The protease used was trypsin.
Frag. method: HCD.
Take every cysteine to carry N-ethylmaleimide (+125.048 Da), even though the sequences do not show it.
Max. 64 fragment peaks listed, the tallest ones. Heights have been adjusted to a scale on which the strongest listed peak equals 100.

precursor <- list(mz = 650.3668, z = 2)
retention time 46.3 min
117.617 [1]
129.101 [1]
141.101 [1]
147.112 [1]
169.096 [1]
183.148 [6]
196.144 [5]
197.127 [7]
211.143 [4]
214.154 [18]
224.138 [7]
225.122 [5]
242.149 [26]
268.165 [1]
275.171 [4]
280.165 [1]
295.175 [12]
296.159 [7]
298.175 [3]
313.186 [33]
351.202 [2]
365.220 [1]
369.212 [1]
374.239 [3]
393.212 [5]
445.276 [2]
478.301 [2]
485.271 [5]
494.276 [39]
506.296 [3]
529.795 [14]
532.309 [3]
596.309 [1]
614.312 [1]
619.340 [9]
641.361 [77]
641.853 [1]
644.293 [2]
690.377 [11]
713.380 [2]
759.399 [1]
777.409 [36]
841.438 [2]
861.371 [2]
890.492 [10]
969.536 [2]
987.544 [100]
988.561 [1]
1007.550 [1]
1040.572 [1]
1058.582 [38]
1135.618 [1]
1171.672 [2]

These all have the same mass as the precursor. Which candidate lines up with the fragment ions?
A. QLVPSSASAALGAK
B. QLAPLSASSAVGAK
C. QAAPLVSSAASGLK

It is B, QLAPLSASSAVGAK. Matches (b and y ions) = 7 for A, 16 for B and 2 for C.

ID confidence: very strong, 99%
Interpreted peaks: {"129.10": "y1-H2O", "141.10": "internal AP-CO", "147.11": "y1", "169.10": "internal AP", "183.15": "internal PL-CO", "211.14": "internal PL", "214.15": "a2", "224.14": "b2-H2O", "225.12": "b2-NH3", "242.15": "b2", "275.17": "y3", "280.17": "internal PLS-H2O", "295.18": "b3-H2O", "296.16": "b3-NH3", "298.18": "internal PLS", "313.19": "b3", "369.21": "internal APLS", "374.24": "y4", "393.21": "b4-NH3", "445.28": "y5", "485.27": "y11-H2O²⁺", "494.28": "y11²⁺", "506.30": "b5-NH3", "529.80": "y12²⁺", "532.31": "y6", "619.34": "y7", "641.36": "prec-H2O²⁺", "641.85": "prec-NH3²⁺", "690.38": "y8", "759.40": "y9-H2O", "777.41": "y9", "890.49": "y10", "969.54": "y11-H2O", "987.54": "y11", "1007.55": "b11-H2O", "1040.57": "y12-H2O", "1058.58": "y12", "1135.62": "b13-H2O", "1171.67": "y13"}